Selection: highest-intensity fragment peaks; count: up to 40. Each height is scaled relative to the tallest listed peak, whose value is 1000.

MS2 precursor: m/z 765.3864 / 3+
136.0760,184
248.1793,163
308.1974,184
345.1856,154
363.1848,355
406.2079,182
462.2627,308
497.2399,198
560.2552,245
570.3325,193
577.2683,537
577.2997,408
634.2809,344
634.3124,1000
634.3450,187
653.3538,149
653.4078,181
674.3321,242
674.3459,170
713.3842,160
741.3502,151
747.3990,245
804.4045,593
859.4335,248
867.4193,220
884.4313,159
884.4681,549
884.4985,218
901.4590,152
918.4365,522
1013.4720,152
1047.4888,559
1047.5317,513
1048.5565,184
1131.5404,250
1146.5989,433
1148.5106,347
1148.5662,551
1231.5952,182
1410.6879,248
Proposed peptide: NKYGNPPVYITENGIGDVDTK
Est. probability: 99%
Precursor mass error: +6.4 ppm; Residues whose order the peaks leave open: N1-Y3, G4-N5, P7-I10, D19-K21
Fragment ions: {"136.08": "Imm-Y", "345.19": "y3-H2O+", "363.18": "y3+", "406.21": "b3+", "462.26": "y4+", "560.26": "b5-NH3+", "570.33": "int(PPVYI)", "577.27": "b5+", "634.31": "y6+", "674.33": "b6+", "747.40": "y7+", "804.40": "y8+", "859.43": "b16++", "901.46": "y9-NH3+", "918.44": "y9+", "1047.49": "y10+", "1131.54": "y11-NH3+", "1146.60": "b10+", "1148.57": "y11+"}

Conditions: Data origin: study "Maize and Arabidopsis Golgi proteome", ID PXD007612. Organisms in this study: Arabidopsis thaliana and Zea mays. Proteolysis: trypsin. Instrument used: TripleTOF 5600.